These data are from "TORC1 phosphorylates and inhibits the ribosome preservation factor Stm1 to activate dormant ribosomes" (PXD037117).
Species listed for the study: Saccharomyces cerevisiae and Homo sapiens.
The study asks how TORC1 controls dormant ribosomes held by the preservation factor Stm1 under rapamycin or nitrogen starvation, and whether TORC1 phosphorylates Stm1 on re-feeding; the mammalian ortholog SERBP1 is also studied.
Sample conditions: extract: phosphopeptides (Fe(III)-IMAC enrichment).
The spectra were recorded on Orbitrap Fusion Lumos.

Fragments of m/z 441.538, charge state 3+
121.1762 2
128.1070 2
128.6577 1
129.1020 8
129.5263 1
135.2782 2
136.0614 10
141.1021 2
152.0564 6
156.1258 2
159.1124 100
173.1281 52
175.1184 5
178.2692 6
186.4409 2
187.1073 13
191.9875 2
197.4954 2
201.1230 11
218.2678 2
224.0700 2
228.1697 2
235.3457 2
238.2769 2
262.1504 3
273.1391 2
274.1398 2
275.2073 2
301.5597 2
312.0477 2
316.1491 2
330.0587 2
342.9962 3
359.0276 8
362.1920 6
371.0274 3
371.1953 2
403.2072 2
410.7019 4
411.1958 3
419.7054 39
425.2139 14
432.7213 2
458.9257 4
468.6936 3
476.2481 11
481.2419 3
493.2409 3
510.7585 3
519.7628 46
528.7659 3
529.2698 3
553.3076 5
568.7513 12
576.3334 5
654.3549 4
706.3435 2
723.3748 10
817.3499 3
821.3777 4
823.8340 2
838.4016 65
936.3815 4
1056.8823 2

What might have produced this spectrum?
SVSIDS[Phospho]TKYSR
Reliability: secure

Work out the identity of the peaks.
y_1 = 175.1184, y_2 = 262.1504, y_3 = 425.2139, y_4 = 553.3076, y_5 = 654.3549, y_7 = 936.3815, y_7^2 = 468.6936, y_9^2 = 568.7513, b_2 = 187.1073, b_3 = 274.1398, y_6-H3PO4 = 723.3748, y_6-H3PO4^2 = 362.1920, y_7-H3PO4 = 838.4016, y_7-H3PO4^2 = 419.7054, y_8-H3PO4^2 = 476.2481, y_9-H3PO4^2 = 519.7628, a_2 = 159.1124, int(SI-CO) = 173.1281, int(SI) = 201.1230, int(SID) = 316.1491

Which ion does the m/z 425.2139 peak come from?
Assignment for m/z 425.2139: y_3, i.e. the last 3 residues (YSR), charge 1+.